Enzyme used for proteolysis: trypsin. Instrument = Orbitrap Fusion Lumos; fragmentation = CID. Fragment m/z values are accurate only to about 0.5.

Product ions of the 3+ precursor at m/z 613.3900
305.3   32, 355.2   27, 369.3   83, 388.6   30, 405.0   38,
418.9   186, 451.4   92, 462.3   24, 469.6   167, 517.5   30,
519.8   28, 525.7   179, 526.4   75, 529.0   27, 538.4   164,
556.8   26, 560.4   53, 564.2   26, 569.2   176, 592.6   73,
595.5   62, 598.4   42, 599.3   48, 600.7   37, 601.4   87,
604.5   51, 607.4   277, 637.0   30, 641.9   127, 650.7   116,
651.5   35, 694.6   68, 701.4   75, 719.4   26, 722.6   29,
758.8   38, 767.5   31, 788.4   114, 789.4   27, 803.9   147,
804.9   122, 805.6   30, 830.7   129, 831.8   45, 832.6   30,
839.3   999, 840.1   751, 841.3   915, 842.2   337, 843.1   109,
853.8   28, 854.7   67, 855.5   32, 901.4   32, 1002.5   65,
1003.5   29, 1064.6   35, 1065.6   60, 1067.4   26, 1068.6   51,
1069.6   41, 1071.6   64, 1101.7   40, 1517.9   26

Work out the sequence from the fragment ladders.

With m/z 613.3900 and charge 3+, the precursor has a neutral mass of 1837.148 Da.

Here is the y series, read from the C-terminus and starting from water plus a proton (19.018):
y2 538.4: +519.4 = a mass that would fit K(+304.21) + S
y3 701.4: +163.0 = Y
y4 788.4: +87.0 = S
y5 901.4: +113.0 = L/I
y6 1002.5: +101.1 = T
y7 1101.7: +99.2 = V
The whole peptide (MH+) lies 736.5 above the last y ion, matching K(+304.21) with the terminal +304.21

Sequence with mass gaps: (+304.21)-K(+304.21)VTLSY<gap 519.4>. I and L are not distinguished.

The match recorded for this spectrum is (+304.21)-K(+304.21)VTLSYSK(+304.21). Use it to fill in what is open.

SK(+304.21) weighs 519.334, for the gap of 519.4.
Calculated mass 1837.149 Da; observed 1837.148 Da.

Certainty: near certain, 99%
Ion assignments: b1++ 369.3, b2++ 418.9, y1 or y5++ 451.4, b3++ 469.6, b4++ 525.7, y2 538.4, b5++ 569.2, precursor-H2O+++ 607.4, b6-H2O++ 641.9, b6++ 650.7, b7++ 694.6, y3 701.4, y4 788.4, y4 isotope 789.4, y5 901.4, y6 1002.5, y6 isotope 1003.5, y7 1101.7